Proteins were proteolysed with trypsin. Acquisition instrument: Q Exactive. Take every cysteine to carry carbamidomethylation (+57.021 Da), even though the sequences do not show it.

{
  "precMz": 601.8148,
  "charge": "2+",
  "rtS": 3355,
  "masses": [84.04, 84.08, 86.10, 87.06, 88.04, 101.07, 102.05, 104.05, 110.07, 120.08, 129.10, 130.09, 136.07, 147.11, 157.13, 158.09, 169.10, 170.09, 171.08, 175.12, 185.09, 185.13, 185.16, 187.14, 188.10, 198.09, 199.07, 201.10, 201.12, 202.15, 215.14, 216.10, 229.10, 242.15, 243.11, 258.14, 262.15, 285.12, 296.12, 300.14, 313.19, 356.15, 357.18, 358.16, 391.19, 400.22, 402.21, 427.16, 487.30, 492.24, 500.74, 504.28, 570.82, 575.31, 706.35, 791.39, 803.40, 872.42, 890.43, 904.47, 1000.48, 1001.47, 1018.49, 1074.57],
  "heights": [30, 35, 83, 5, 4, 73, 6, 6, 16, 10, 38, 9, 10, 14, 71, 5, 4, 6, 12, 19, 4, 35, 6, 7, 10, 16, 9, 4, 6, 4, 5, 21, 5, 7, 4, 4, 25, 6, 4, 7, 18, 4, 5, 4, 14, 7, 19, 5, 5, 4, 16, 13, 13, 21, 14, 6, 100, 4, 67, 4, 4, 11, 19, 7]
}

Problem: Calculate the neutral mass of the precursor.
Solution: Multiplying (m/z − 1.00728) by 2 gives a neutral mass of 1201.615 Da.

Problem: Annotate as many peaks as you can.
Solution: 175.12 is y(1), 262.15 is y(2), 391.19 is y(3), 504.28 is y(4), 575.31 is y(5), 706.35 is y(6), 803.40 is y(7), 402.21 is y(7)(2+), 890.43 is y(8), 1018.49 is y(9), 185.13 is b(2), 313.19 is b(3), 400.22 is b(4), 158.09 is y(1)-NH3, 872.42 is y(8)-H2O, 1000.48 is y(9)-H2O, 1001.47 is y(9)-NH3, 500.74 is y(9)-H2O(2+), 157.13 is a(2), 185.09 is int SP, 188.10 is int QS-CO, 198.09 is int QS-H2O, 201.10 is int PM-CO, 216.10 is int QS, 229.10 is int PM, 242.15 is int LQ, 300.14 is int PMA, 84.04 is imm(E-H2O), 86.10 is imm(L/I), 101.07 is imm(Q), 102.05 is imm(E), 104.05 is imm(M)

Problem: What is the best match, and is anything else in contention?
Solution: {"ALQSPMAIESR": "99%"}

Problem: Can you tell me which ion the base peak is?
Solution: You are looking at y(7) at m/z 803.40, which corresponds to the last 7 residues (PMAIESR), charge 1+.

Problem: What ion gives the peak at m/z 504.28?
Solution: The ion at m/z 504.28 is y(4), corresponding to the last 4 residues (IESR), charge 1+.